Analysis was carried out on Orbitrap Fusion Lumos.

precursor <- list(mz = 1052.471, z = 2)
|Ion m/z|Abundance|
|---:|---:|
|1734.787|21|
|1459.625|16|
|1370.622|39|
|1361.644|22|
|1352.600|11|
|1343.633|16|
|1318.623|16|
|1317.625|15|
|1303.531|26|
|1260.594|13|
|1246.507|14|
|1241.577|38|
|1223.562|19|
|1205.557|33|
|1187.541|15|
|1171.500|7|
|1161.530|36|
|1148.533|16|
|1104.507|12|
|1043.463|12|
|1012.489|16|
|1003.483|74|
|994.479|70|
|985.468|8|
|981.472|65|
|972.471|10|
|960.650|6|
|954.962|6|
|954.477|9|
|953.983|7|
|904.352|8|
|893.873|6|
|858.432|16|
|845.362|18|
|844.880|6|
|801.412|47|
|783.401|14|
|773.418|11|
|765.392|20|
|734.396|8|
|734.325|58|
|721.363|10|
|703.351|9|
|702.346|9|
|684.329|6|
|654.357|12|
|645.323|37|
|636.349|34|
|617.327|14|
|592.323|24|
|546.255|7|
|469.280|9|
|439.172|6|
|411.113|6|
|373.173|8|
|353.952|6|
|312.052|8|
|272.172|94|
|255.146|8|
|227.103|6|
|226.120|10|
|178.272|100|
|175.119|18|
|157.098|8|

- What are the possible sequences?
  KSSEGGVGVGPGGGDEPPTS[+79.9663]PR 98%

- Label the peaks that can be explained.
  internal-GV at 157.10, y1 at 175.12, internal-EP at 227.10, y2-17 at 255.15, y2 at 272.17, y3 at 439.17, b6 at 546.26, a7 at 617.33, y6-98 at 636.35, b7 at 645.32, b8-18 at 684.33, b8 at 702.35, y6 at 734.33, y7-98 at 765.39, a9 at 773.42, b9-18 at 783.40, b9 at 801.41, y7-18 at 845.36, b10 at 858.43, p-98^2 at 1003.48, p-18^2 at 1043.46, y12-98 at 1148.53, y13-98 at 1205.56, b15-18 at 1223.56, b15 at 1241.58, y12 at 1246.51, y13 at 1303.53, b16-18 at 1352.60, y15-98 at 1361.64, b16 at 1370.62, y15 at 1459.63, b20-98 at 1734.79

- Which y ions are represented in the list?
  y1, y2, y3, y6, y12, y13 and y15.

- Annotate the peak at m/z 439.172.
  m/z 439.172 represents y3, namely the last 3 residues (SPR), charge 1+.

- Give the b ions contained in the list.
  b6, b7, b8, b9, b10, b15 and b16.